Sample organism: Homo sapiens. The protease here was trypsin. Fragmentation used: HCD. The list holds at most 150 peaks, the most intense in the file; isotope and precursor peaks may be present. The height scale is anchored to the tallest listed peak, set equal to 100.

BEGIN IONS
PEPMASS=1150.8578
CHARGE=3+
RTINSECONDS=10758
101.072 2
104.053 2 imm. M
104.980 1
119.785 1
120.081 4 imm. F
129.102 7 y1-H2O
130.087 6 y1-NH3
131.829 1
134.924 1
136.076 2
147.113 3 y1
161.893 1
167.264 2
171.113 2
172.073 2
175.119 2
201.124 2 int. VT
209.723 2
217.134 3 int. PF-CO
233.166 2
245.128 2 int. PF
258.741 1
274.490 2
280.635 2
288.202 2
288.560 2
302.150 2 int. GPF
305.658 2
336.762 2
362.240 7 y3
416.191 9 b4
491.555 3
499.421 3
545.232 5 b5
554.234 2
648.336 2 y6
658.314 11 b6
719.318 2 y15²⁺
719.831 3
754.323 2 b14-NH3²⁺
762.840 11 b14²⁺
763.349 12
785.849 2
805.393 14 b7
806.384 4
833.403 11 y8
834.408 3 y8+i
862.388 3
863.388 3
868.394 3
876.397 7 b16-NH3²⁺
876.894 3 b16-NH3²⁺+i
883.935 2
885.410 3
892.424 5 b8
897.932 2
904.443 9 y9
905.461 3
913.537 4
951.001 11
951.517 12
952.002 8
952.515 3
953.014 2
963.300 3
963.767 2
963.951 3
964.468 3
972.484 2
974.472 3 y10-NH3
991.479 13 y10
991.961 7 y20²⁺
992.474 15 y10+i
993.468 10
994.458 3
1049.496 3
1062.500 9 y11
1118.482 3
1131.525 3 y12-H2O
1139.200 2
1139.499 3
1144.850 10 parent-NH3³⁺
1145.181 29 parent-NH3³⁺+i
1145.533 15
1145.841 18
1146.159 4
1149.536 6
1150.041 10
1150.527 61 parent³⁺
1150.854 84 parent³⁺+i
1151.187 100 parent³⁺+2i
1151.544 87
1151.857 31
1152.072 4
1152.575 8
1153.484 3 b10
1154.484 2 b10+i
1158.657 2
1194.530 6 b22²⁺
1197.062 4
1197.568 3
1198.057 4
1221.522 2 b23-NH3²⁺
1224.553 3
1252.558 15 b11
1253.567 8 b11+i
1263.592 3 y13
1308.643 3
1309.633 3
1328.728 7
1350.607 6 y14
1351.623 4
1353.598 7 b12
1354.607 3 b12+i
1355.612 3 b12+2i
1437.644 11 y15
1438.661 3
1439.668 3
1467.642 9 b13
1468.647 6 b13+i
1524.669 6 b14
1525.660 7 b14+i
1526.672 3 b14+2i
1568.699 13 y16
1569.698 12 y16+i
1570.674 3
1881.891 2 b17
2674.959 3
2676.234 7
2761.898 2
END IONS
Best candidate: RGSDELFSTC(cam)VTNGPFIMSSNSASAANGNDSKK with an M+1 precursor (fairly confident, 90%)
Formula: C141H225N43O54S2
Intensity explained: 60%
Cleavages seen: 21 of 32
Protein match: Polypyrimidine tract-binding protein 1 (PTBP1, P26599)
Species: Homo sapiens
Order not shown by the fragments: R1-D4, T9-C10, P15-I17, N21-S22, A26-N27, G28-D30, S31-K32